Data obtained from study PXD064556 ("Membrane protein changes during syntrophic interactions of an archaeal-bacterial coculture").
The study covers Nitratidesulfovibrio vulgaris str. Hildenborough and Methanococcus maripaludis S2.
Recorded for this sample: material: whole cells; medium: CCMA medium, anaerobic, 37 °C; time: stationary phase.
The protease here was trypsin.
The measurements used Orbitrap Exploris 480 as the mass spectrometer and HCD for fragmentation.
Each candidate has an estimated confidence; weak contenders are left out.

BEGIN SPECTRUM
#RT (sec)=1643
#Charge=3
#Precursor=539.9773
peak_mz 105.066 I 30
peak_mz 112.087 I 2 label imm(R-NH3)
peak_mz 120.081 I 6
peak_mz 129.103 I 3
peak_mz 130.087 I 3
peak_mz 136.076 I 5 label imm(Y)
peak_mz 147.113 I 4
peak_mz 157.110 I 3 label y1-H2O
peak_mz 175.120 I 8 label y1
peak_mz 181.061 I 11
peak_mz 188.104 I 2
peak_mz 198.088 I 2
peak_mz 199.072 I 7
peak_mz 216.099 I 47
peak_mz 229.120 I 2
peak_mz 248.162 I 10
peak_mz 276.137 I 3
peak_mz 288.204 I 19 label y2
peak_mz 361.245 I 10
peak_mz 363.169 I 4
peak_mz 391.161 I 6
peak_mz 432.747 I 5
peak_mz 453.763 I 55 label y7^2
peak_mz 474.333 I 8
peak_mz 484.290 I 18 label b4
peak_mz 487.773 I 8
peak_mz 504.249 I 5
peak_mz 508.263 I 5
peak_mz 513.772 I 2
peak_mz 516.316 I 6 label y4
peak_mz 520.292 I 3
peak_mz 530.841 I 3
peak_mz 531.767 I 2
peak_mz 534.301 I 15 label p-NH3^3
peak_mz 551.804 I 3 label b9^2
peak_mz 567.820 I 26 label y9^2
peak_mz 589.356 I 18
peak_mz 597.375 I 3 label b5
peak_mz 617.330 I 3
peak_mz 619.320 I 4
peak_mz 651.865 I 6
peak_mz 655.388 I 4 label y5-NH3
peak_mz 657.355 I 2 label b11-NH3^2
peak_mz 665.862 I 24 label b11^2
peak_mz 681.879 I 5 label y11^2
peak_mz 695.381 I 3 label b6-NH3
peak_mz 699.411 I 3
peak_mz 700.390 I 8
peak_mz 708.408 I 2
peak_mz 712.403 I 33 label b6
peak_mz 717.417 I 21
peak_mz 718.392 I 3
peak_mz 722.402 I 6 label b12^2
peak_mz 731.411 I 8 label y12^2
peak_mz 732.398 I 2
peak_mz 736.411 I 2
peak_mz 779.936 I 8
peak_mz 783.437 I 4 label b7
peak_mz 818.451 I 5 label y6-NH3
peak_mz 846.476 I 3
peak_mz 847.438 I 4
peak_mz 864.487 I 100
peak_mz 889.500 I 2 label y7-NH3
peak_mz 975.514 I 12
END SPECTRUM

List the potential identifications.
RVIDLDAYRVELR
How sure: secure, 99%
Probably co-isolated: SQFQDLLTK [z=2] - y1 147.113, b2 216.099, y2 248.162, y3 361.245, b3 363.169, y4 474.333, y5 589.356, y6 717.417, y7 864.487